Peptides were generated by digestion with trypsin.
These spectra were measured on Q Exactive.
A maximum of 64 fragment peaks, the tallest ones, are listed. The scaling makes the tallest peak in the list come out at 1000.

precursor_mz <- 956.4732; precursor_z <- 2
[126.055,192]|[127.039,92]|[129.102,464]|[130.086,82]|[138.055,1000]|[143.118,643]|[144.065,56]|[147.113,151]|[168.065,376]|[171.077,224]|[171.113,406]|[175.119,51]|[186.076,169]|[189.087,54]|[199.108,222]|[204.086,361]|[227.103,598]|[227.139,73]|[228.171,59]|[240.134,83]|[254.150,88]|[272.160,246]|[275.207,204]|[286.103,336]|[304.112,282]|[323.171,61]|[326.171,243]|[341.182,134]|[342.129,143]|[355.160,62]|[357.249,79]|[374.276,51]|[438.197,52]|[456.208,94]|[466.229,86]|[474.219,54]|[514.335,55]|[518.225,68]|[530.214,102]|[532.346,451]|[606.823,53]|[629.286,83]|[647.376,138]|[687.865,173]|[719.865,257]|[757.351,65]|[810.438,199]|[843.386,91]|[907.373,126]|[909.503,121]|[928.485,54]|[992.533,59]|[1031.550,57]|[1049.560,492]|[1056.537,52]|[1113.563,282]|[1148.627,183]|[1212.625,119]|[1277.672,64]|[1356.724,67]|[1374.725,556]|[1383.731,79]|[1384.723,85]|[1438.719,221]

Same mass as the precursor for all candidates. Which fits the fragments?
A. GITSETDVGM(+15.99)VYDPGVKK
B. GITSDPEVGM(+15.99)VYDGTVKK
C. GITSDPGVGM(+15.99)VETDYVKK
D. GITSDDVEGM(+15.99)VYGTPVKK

It's B: GITSDPEVGM(+15.99)VYDGTVKK. Compare the matched b and y ions: 5 for A, 16 for B, 8 for C and 8 for D.

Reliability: 99%
Labelled peaks:
147.11	y1
275.21	y2
374.28	y3
532.35	y5
647.38	y6
810.44	y7
909.50	y8
1056.54	y9
1113.56	y10
1212.63	y11
606.82	y11 2+
1438.72	y13
719.87	y13 2+
171.11	b2
272.16	b3
474.22	b5
129.10	y1-H2O
130.09	y1-NH3
357.25	y3-NH3
514.34	y5-H2O
992.53	y9-CH4SO
1049.56	y10-CH4SO
1148.63	y11-CH4SO
1277.67	y12-CH4SO
1374.73	y13-CH4SO
687.87	y13-CH4SO 2+
254.15	b3-H2O
341.18	b4-H2O
456.21	b5-H2O
143.12	a2
286.10	int. TSD-H2O
304.11	int. TSD
326.17	int. PEV
342.13	int. DPE